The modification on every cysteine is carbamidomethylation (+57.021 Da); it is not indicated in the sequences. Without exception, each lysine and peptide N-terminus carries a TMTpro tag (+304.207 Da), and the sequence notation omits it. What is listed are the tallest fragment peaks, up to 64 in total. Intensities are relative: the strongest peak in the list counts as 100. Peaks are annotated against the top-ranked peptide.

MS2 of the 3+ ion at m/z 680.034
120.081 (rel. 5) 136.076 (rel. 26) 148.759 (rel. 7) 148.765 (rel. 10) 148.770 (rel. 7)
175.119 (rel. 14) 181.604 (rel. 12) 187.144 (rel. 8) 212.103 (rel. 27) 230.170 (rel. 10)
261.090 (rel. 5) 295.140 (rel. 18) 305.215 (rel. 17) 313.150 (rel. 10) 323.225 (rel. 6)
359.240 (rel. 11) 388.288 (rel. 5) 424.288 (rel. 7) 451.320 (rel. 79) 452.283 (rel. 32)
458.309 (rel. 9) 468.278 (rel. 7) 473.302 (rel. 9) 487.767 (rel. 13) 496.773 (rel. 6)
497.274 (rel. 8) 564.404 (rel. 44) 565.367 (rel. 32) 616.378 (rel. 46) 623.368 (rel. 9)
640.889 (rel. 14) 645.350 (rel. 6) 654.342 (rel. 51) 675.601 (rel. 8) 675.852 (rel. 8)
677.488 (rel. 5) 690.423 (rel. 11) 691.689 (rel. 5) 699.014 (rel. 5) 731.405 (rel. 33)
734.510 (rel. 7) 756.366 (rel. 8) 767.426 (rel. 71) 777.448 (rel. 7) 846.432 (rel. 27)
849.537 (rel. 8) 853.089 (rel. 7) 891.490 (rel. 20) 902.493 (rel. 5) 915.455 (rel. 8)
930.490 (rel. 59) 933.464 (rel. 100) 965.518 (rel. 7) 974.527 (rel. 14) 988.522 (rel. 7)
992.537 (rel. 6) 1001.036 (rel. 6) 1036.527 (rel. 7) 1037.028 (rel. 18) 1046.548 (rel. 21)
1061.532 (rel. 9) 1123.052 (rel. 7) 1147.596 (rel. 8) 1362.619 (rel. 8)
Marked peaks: 175.12 -> y1 +R | 359.24 -> y3 +AL | 458.31 -> y4 +V | 616.38 -> y6 +GT | 731.41 -> y7 +D | 846.43 -> y8 +D | 933.46 -> y9 +S | 1046.55 -> y10 +L | 1147.60 -> y11 +T | 452.28 -> b1 +F | 565.37 -> b2 +L | 777.45 -> b4 +DP | 891.49 -> b5 +N | 992.54 -> b6 +T | 915.46 -> y9-H2O | 974.53 -> b6-H2O | 424.29 -> a1 | 295.14 -> internal PNT-H2O | 313.15 -> internal PNT | 120.08 -> immonium F | 305.22 -> intact tag
Candidate peptides:
1. FLDPNTLSDDGTVALR (firm)
PTMs: only the fixed ones
Calculated mass: 2037.0703 Da
Intensity explained: 41%
Organism: Mus musculus
Precursor neutral mass: 2037.080 Da
Peptide ends: one end was not made by the enzyme
Residues whose order the peaks leave open: D3-P4, G11-T12, A14-L15

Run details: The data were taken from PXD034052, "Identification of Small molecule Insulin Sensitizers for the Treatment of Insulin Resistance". Sample species: Mus musculus. Sample conditions: multiplex: pooled TMTpro-16plex channels of mixed experimental conditions. Protein cleavage by trypsin. Spectra were recorded on Orbitrap Eclipse using HCD fragmentation.